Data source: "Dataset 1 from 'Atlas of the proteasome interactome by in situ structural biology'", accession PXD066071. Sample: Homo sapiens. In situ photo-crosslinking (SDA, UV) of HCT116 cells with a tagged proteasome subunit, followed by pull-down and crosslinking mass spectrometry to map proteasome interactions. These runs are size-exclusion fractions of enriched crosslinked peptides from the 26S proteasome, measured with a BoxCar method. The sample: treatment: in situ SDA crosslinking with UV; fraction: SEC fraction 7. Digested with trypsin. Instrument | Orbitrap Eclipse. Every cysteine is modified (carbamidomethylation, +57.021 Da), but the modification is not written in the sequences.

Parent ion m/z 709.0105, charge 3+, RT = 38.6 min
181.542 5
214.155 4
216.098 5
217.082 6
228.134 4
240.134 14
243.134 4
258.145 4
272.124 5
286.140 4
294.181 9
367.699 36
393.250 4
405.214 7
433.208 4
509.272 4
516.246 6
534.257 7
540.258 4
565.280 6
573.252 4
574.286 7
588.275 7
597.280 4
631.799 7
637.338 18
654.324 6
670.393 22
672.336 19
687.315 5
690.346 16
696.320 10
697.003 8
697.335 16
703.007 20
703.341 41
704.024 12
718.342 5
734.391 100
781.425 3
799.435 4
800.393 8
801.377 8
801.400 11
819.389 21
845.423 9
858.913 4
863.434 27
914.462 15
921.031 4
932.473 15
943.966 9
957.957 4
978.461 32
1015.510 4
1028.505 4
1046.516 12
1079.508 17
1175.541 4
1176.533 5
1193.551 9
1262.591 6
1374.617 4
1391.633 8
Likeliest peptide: EKFEGVELNTDEPPM(ox)VFK (99%)
Modified residues: oxidation on M15 | Elemental formula: C95H145N21O32S | Calculated mass: 2124.0085 Da | Mass error: +0.5 ppm | Intensity explained: 85% | Backbone bonds with an ion: 13 of 17 | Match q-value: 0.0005 | Species: Homo sapiens
Ions assigned: y6 = 734.391, precursor-NH3+++ = 703.341, y6++ = 367.699, y8 = 978.461, y7 = 863.434, y6-CH4SO = 670.393, b7 = 819.389, precursor-H2O+++ = 703.007, b6-H2O = 672.336, y5 = 637.338, y9 = 1079.508, b6 = 690.346, b8-H2O = 914.462, b8 = 932.473, b2-H2O = 240.134, b9 = 1046.516, b12++ = 696.320, y2 = 294.181, y10 = 1193.551, y7-H2O = 845.423, b12 = 1391.633, b7-H2O = 801.377, b3 = 405.214, b11++ = 631.799, b4 = 534.257, b10++ = 574.286, y10-H2O++ = 588.275, b4-H2O = 516.246, b11 = 1262.591, internal TD = 217.082, b10-H2O++ = 565.280, internal NT = 216.098, y12++ = 718.342, y10-NH3 = 1176.533, b12-H2O++ = 687.315, y10-H2O = 1175.541, internal LN = 228.134, internal FEGV = 433.208, y3 = 393.250, y7-CH4SO = 799.435, b12-NH3 = 1374.617, y9++ = 540.258, y10++ = 597.280, b2 = 258.145, b9-H2O = 1028.505, internal EGV = 286.140, y9-CH4SO = 1015.510, internal EL = 243.134